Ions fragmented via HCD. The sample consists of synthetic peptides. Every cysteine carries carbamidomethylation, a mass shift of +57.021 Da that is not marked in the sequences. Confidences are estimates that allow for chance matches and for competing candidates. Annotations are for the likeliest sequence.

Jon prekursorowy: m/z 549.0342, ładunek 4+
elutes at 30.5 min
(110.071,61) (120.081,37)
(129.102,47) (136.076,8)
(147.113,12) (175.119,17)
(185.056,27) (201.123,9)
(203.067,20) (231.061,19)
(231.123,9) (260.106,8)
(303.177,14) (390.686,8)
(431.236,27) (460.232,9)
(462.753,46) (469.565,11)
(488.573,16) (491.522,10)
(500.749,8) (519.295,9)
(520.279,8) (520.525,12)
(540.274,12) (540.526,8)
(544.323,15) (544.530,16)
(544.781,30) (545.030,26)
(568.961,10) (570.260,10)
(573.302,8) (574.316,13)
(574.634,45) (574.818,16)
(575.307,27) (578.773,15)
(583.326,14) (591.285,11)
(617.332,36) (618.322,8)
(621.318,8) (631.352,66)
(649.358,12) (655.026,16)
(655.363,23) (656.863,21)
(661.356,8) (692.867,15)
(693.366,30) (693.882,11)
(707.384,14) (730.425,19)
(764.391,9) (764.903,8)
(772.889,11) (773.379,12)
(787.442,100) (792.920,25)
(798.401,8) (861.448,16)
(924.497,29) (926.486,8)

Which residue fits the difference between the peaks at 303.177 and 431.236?
The peaks are 128.059 apart, matching glutamine (Q) with residue mass 128.059.

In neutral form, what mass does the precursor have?
The m/z less the proton mass (1.00728), all multiplied by 4, is 2192.108 Da.

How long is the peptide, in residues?
Peptide length = 19 residues.

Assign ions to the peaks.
{"110.071": "H immonium", "120.081": "F immonium", "175.119": "y1", "201.123": "internal SL", "203.067": "a2", "231.061": "b2", "303.177": "y2", "390.686": "b7 2+", "431.236": "y3", "462.753": "y8 2+", "469.565": "b12 3+", "488.573": "b13 3+", "491.522": "y17 4+", "519.295": "y9 2+", "520.279": "y18 4+", "544.323": "y4", "544.530": "parent-H2O 4+", "544.781": "parent-NH3 4+", "545.030": "parent-NH3 4+ isotope", "570.260": "b10-NH3 2+", "574.316": "y10-H2O 2+", "574.634": "y15 3+", "574.818": "y10-NH3 2+", "578.773": "b10 2+", "583.326": "y10 2+", "591.285": "b5-H2O", "617.332": "y16 3+", "631.352": "y5", "655.026": "y17 3+", "655.363": "y17 3+ isotope", "656.863": "y11 2+", "693.366": "y18 3+", "707.384": "y12 2+", "730.425": "y6", "772.889": "b14-H2O 2+", "773.379": "b14-NH3 2+", "787.442": "y7", "792.920": "y14 2+", "861.448": "y15 2+", "924.497": "y8"}

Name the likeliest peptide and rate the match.
DDIKHGNTFQIHGVSLQQR [99%]